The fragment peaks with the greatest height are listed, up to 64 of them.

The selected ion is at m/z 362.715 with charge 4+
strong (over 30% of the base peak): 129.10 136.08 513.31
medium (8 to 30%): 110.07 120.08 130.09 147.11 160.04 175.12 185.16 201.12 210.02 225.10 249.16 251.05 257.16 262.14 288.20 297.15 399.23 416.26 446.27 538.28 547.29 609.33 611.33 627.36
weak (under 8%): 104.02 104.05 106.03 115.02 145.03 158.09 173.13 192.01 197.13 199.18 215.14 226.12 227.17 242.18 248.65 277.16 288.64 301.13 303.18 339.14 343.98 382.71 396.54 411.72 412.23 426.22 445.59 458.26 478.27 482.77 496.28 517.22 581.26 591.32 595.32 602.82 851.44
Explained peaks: y1 +R at 175.12 | y2 +I at 288.20 | y3 +Q at 416.26 | y4 +P at 513.31 | y4 2+ at 257.16 | y5 +N at 627.36 | y6 2+ +H at 382.71 | y7 +S at 851.44 | y7 2+ at 426.22 | y8 2+ +I at 482.77 | y9 2+ +E at 547.29 | y10 2+ +K at 611.33 | y11 3+ +L at 445.59 | b2 +IL at 227.17 | y1-NH3 at 158.09 | y3-NH3 at 399.23 | y4-NH3 at 496.28 | y4-NH3 2+ at 248.65 | y9-H2O 2+ at 538.28 | y10-NH3 2+ at 602.82 | a2 at 199.18 | internal-SHN at 339.14 | internal-KEIS at 458.26 | immonium H at 110.07
Candidate: ILKEISHNPQIR
Reliability: 99%
Chemical formula: C64H110N20O18
Calculated monoisotopic mass: 1446.8307 Da
Intensity explained: 37%
Backbone bonds with an ion: 11 of 11
From protein: Outer dynein arm-docking complex subunit 2 (ODAD2, Q5T2S8)
Protein positions: 517-528
Protein's organism: Homo sapiens
Neutral mass: 1446.831 Da

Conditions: The sample was sourced from Homo sapiens. The sample: material: ejaculated spermatozoa. The proteins underwent trypsin digestion. Peptide fragmentation: HCD.